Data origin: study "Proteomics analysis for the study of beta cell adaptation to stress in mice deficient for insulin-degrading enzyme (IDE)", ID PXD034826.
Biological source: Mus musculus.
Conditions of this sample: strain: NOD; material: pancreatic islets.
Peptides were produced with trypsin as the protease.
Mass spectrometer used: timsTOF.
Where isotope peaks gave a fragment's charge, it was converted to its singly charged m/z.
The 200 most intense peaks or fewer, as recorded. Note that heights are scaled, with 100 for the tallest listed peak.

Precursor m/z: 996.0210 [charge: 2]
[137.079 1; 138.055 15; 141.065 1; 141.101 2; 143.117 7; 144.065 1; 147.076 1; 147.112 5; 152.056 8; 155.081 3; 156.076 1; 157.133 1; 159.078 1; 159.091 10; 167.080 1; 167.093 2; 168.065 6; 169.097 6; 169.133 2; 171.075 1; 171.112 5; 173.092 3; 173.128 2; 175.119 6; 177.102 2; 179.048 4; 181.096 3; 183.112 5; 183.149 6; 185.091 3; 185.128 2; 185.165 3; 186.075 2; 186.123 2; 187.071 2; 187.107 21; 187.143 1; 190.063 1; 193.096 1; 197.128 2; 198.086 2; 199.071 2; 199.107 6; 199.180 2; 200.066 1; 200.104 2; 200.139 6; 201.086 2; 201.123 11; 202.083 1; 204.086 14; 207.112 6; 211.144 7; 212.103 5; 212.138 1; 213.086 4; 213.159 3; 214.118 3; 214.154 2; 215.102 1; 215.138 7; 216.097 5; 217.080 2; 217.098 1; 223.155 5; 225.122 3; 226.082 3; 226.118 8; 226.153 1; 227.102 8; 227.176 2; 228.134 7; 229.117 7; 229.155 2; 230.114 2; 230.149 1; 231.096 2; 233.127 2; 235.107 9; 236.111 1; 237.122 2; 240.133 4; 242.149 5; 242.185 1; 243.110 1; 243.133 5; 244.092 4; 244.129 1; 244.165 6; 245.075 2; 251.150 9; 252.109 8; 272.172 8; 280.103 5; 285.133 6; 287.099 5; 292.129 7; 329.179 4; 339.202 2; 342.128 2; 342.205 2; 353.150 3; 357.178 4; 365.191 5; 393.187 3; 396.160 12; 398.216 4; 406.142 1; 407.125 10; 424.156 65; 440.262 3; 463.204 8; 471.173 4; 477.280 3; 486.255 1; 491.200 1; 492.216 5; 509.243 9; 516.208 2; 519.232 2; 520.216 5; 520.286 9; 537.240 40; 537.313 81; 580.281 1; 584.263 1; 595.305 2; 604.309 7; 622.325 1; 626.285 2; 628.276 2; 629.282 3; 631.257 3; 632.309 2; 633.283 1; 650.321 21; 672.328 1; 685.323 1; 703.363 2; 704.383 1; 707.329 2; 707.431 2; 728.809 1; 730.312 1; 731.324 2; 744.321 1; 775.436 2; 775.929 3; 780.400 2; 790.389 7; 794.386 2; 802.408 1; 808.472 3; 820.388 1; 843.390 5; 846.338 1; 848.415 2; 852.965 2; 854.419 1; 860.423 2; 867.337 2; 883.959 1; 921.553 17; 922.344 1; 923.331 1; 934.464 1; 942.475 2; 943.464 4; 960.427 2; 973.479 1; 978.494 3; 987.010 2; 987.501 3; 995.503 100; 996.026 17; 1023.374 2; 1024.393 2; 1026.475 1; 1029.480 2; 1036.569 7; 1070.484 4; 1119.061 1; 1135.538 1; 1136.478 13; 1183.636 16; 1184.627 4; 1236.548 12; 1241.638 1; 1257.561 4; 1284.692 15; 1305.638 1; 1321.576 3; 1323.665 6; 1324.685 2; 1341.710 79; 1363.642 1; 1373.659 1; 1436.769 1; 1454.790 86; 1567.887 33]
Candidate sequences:
  [Carbamidomethyl]-DNHLLGTFDLTGIPPAPR | 0.70
Observed mass: 1990.027 Da
Matched peaks: 141.065 [int(GT-H2O)], 141.101 [int(PA-CO)], 143.117 [int(LG-CO)], 159.078 [int(GT)], 169.097 [int(PA)], 171.112 [int(LG)], 175.119 [y1], 183.149 [int(IP-CO)], 187.143 [int(LT-CO)], 197.128 [int(LT-H2O)], 199.180 [int(LL-CO)], 201.123 [int(DL-CO)], 211.144 [int(IP)], 215.138 [int(LT)], 223.155 [int(HL-CO)], 227.176 [int(LL)], 229.117 [int(DL)], 251.150 [int(HL)], 252.109 [int(NH)], 272.172 [y2], 287.099 [b2], 365.191 [int(NHL)], 396.160 [a3], 406.142 [b3-H2O], 407.125 [b3-NH3], 424.156 [b3], 440.262 [y4], 509.243 [a4], 519.232 [b4-H2O], 520.216 [b4-NH3], 520.286 [y5-NH3], 537.240 [b4], 537.313 [y5], 622.325 [a5], 632.309 [b5-H2O], 650.321 [b5], 707.431 [y7], 775.436 [y15-H2O^2], 775.929 [y15-NH3^2], 790.389 [b7-H2O], 808.472 [y8], 852.965 [y16^2], 860.423 [b16^2], 921.553 [y9], 987.010 [precursor-H2O^2], 987.501 [precursor-NH3^2], 1036.569 [y10], 1070.484 [b9], 1183.636 [y11], 1284.692 [y12], 1324.685 [y13-NH3], 1341.710 [y13], 1436.769 [y14-H2O], 1454.790 [y14], 1567.887 [y15]